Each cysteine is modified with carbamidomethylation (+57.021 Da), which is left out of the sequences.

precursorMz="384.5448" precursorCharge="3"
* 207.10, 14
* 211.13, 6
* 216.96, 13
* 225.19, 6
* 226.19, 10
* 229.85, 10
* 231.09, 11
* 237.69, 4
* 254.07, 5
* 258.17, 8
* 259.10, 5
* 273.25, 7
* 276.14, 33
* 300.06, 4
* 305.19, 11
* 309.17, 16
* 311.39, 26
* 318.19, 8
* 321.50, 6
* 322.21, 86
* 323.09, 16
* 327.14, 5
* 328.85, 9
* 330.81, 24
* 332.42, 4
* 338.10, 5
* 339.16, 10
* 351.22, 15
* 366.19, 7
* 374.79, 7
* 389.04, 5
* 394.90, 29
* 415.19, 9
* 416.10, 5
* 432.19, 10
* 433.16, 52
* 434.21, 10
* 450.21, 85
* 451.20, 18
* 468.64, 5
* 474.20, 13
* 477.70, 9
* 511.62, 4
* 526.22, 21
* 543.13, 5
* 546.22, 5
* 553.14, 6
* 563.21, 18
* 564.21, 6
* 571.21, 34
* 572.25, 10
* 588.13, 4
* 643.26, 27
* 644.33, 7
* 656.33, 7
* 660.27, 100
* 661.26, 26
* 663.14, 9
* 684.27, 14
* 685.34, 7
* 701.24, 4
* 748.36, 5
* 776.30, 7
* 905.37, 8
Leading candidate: ESFKPIQFR
Estimated confidence: confident, 99%
Modifications: none
Formula: C54H82N14O14
Precursor mass error: -0.8 ppm
Cleavages seen: 7 of 8
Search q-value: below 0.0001
Species: Bacillus subtilis
Neutral mass: 1150.613 Da
Order not shown by the fragments: F8-R9
Assignments:
| m/z | ion |
|---|---|
| 216.96 | b2 |
| 322.21 | y2 |
| 330.81 | y5++ |
| 394.90 | y6++ |
| 432.19 | y3-H2O |
| 433.16 | y3-NH3 |
| 434.21 | y3-NH3 13C |
| 450.21 | y3 |
| 451.20 | y3 13C |
| 511.62 | y8++ |
| 546.22 | y4-NH3 |
| 563.21 | y4 |
| 564.21 | y4 13C |
| 571.21 | b5-H2O |
| 572.25 | b5-H2O 13C |
| 643.26 | y5-NH3 |
| 644.33 | y5-NH3 13C |
| 660.27 | y5 |
| 661.26 | y5 13C |
| 684.27 | b6-H2O |
| 685.34 | b6-H2O 13C |

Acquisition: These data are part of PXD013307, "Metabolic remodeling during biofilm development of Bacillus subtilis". Organism(s): Bacillus subtilis subsp. subtilis NCIB 3610 = ATCC 6051 = DSM 10. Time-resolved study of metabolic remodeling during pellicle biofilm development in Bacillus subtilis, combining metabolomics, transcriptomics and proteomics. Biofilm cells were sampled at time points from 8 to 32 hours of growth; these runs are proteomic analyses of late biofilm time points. Protease for the digest: trypsin. Acquired with HCD fragmentation. Fragment tolerance: 0.5 m/z.